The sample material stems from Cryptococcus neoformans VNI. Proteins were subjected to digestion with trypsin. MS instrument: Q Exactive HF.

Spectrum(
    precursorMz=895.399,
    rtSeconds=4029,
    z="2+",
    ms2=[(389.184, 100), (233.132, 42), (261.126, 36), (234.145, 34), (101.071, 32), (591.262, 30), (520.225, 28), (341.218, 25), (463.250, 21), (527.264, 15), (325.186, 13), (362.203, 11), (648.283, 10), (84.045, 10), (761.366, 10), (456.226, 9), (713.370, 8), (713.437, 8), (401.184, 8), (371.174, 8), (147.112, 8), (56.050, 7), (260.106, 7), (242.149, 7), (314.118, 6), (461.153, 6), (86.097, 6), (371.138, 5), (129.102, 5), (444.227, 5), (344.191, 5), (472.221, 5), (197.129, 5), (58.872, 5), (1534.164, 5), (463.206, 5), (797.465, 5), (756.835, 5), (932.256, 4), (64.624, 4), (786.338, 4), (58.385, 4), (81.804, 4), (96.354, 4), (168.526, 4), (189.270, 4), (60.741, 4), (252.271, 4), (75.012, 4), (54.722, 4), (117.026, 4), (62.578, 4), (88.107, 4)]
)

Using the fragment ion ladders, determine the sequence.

Taking the precursor at m/z 895.399 with its charge of 2+, we get a neutral mass of 1788.783 Da.

y ladder, read from the C-terminal end, beginning with water plus a proton (19.018):
y1 147.112: +128.094 = K
y2 234.145: +87.033 = S
y3 362.203: +128.058 = Q
y4 463.250: +101.047 = T
y6 786.338: +323.088 = a gap that fits C(+57.02) + Y (order open)
Remaining mass between the last y ion and MH+: 1003.45 = residues not identified by this step

b series, reading in from the N-terminus, initial value a proton (1.007):
b2 261.126: +260.119 = a gap that fits L/I + M(+15.99), or P + Y (order open)
b3 389.184: +128.058 = Q
b4 520.225: +131.041 = M
b5 591.262: +71.037 = A
b6 648.283: +57.021 = G
b7 761.366: +113.083 = L/I

Joining the ladders at b 761.366 and y 786.338: 243.09 = a gap that fits D + Q, or E + N, or G + W (order open)

Reading, N- to C-terminus: <gap 260.119>QMAGL<gap 243.09><gap 323.088>TQSK (unresolved stretches are given as masses). I and L are not distinguished.

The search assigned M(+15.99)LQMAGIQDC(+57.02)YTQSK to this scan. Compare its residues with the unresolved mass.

M(+15.99)L accounts for the 260.119 gap (calc. 260.119).
QD accounts for the 243.09 gap (calc. 243.086).
C(+57.02)Y accounts for the 323.088 gap (calc. 323.094).
Peptide mass: 1788.784 Da (calculated).

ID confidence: 99%
Assigned peaks: y1 147.112, y2 234.145, y3 362.203, y4 463.250, y6 786.338, b2 261.126, b3 389.184, b4 520.225, b5 591.262, b6 648.283, b7 761.366, y1-18 129.102, y3-18 344.191, b2-64 197.129, b3-64 325.186, b3-18 371.174, b4-64 456.226, b5-64 527.264, a2 233.132, internal-LQ 242.149, internal-QM 260.106, internal-LQMA 444.227, imm. Q-17 84.045, imm. L/I 86.097, imm. Q 101.071